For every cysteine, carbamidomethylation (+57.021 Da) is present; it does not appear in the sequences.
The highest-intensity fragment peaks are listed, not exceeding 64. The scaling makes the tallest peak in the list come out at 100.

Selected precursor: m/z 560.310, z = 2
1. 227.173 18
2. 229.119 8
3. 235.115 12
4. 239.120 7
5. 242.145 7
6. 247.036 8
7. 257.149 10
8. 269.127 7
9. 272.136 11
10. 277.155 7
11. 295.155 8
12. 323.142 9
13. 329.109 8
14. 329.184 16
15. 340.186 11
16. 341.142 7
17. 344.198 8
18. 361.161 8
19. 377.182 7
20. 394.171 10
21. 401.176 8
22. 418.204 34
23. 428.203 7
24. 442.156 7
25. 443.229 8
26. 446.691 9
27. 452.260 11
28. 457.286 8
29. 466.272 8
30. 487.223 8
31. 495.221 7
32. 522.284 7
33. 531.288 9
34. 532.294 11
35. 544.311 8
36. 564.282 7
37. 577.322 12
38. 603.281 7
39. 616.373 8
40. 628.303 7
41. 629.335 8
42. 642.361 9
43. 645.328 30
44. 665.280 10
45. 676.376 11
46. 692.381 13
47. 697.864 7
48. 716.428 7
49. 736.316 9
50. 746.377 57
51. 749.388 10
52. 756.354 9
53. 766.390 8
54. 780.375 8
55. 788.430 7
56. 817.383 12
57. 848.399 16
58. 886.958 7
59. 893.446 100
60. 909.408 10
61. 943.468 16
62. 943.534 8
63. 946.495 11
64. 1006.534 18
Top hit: LLFTNLGGER
Reliability: 99%
Not ruled out: none in contention
PTMs: none
Chemical formula: C50H82N14O15
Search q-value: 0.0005
Identified fragments: {"227.173": "b2", "401.176": "y4-NH3", "418.204": "y4", "531.288": "y5", "628.303": "y6-NH3", "645.328": "y6", "746.377": "y7", "893.446": "y8", "1006.534": "y9"}

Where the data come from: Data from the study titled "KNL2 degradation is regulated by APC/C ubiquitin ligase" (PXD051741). The material is from Arabidopsis thaliana. The sample was digested using trypsin. MS instrument: maXis.